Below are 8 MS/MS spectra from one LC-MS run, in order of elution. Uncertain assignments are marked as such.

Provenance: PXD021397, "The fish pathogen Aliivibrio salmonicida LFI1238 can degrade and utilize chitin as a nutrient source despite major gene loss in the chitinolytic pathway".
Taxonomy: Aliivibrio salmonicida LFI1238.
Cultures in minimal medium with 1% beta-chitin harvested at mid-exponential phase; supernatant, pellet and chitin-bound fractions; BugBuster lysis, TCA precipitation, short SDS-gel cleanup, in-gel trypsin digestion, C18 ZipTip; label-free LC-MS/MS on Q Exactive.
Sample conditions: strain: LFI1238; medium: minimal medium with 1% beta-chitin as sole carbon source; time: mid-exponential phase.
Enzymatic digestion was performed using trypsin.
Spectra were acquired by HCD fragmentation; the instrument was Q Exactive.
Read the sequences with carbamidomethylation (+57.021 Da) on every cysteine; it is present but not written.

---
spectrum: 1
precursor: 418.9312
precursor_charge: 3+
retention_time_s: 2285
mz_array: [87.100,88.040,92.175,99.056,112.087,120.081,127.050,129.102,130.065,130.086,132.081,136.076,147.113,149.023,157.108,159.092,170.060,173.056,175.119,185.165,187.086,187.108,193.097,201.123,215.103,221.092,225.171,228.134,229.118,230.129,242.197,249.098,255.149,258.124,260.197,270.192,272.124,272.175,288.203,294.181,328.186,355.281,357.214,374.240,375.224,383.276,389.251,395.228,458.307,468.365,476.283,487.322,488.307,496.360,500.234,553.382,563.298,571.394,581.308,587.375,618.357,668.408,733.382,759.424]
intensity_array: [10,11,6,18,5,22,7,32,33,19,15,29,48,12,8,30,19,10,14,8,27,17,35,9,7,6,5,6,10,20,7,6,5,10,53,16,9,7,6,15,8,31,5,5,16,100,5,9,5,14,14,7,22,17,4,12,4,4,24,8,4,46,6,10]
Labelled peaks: [(260.197, "y2"), (147.113, "y1"), (129.102, "y1-H2O"), (130.086, "y1-NH3"), (487.322, "y4"), (357.214, "y3-NH3"), (374.240, "y3")]
Ranking:
* KIEPKATLNLK, probability 70%
* something unlisted, probability 30%

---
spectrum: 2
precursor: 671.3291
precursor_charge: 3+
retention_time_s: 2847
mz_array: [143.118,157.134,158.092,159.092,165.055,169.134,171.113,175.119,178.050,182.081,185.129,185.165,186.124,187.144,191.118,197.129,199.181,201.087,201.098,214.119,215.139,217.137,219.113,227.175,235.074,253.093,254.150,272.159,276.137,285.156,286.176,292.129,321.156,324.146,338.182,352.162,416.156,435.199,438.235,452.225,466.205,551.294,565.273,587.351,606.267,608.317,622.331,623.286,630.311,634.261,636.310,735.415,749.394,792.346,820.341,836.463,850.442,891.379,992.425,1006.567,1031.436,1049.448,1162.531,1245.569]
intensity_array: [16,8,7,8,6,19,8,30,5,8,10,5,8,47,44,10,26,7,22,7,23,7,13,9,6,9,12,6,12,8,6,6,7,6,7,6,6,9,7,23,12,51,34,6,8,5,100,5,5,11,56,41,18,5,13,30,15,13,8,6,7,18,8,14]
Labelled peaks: none
Ranking: no peptide assigned

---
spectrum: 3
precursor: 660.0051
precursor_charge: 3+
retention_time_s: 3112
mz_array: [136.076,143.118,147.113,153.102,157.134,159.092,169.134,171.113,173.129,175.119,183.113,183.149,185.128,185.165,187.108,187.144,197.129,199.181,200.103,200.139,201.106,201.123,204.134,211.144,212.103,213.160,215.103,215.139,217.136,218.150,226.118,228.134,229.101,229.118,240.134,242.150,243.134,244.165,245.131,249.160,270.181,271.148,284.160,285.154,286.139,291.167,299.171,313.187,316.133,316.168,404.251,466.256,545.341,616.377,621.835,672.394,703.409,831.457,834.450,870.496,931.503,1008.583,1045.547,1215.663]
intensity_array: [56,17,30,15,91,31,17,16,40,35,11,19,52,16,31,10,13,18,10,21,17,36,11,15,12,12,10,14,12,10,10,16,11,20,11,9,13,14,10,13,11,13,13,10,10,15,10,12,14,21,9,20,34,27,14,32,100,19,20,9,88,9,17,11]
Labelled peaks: none
Ranking: no peptide assigned

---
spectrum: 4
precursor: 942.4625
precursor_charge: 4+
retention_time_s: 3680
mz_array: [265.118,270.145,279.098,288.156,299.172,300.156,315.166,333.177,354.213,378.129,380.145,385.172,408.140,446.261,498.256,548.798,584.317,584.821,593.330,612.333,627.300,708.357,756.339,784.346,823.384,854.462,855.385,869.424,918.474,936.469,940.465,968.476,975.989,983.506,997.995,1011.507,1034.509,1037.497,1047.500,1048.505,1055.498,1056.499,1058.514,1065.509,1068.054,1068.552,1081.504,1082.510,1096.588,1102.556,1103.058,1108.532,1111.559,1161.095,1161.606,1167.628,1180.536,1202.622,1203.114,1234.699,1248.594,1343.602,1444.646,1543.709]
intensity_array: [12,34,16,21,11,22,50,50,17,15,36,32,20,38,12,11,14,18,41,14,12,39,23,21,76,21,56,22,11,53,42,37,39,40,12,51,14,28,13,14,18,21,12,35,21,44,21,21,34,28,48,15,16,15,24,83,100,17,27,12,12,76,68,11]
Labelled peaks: none
Ranking: unassigned

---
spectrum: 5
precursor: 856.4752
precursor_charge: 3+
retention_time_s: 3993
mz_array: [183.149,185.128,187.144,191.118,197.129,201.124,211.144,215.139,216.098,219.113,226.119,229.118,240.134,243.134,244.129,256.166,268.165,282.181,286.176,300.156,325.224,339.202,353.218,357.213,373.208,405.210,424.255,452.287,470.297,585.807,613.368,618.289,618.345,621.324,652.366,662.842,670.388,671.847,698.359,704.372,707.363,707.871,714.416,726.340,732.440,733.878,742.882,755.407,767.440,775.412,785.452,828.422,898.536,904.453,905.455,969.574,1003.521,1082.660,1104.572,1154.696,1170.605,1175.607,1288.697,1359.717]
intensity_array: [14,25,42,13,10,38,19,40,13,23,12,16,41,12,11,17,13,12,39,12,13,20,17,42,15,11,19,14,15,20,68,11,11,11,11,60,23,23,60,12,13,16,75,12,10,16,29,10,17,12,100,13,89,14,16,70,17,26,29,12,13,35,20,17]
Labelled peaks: none
Ranking: unassigned

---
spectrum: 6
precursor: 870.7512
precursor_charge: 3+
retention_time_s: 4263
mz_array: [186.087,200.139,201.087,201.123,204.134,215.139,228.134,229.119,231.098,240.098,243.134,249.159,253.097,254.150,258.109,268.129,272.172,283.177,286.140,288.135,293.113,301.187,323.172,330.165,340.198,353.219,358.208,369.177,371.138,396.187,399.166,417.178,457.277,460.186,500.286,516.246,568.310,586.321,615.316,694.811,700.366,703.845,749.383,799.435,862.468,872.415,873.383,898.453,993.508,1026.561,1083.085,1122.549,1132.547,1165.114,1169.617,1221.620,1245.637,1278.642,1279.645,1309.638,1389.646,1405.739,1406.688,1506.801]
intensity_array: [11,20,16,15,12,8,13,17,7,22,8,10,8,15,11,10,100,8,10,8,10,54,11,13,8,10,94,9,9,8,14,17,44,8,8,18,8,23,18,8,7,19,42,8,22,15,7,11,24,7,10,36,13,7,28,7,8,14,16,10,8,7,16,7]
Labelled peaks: [(358.208, "y4"), (301.187, "y3"), (457.277, "y5"), (749.383, "y7"), (1122.549, "y10"), (993.508, "y9"), (586.321, "y6"), (862.468, "y8"), (240.098, "int EQ-H2O"), (516.246, "b4"), (615.316, "b5"), (229.119, "int EV"), (417.178, "b3"), (1406.688, "y13"), (201.087, "int AE"), (1279.645, "y12 iso1"), (254.150, "int VGP"), (872.415, "b7"), (201.123, "int EV-CO"), (1278.642, "y12"), (399.166, "b3-H2O"), (330.165, "int TEV"), (204.134, "y2"), (258.109, "int EQ"), (186.087, "int QG"), (268.129, "int GVE-H2O"), (293.113, "int YE"), (286.140, "int GVE"), (568.310, "y6-H2O"), (460.186, "int EQMA"), (283.177, "y3-H2O"), (340.198, "y4-H2O"), (288.135, "b2"), (231.098, "int TE"), (1221.620, "y11")]
Ranking:
* WTEVVEQMAEQGVEMLYEVGPGK as its M+1 isotope, probability 90%

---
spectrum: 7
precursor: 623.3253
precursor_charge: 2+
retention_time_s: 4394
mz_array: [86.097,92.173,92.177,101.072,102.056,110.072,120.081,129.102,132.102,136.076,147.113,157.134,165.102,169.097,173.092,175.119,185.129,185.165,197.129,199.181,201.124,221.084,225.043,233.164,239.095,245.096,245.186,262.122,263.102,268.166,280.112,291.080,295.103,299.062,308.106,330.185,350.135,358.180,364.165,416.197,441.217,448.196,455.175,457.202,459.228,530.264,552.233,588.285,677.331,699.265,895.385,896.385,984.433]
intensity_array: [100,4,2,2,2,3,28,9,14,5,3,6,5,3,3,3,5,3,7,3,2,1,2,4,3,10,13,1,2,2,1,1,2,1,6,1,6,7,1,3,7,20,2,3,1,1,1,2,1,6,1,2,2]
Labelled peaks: none
Ranking: unknown

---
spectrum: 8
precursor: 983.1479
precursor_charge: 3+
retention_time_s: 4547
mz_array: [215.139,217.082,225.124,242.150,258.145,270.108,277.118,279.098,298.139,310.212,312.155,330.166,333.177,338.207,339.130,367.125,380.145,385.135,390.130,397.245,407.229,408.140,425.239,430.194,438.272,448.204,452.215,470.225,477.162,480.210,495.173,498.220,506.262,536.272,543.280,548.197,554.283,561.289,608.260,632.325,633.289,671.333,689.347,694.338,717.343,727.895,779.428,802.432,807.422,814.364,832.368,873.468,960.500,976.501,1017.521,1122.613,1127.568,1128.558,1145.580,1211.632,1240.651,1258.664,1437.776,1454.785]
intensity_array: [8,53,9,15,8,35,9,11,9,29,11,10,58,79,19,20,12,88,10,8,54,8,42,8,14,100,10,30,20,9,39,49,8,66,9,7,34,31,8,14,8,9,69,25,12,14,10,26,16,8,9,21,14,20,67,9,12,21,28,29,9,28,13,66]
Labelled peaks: none
Ranking: unidentified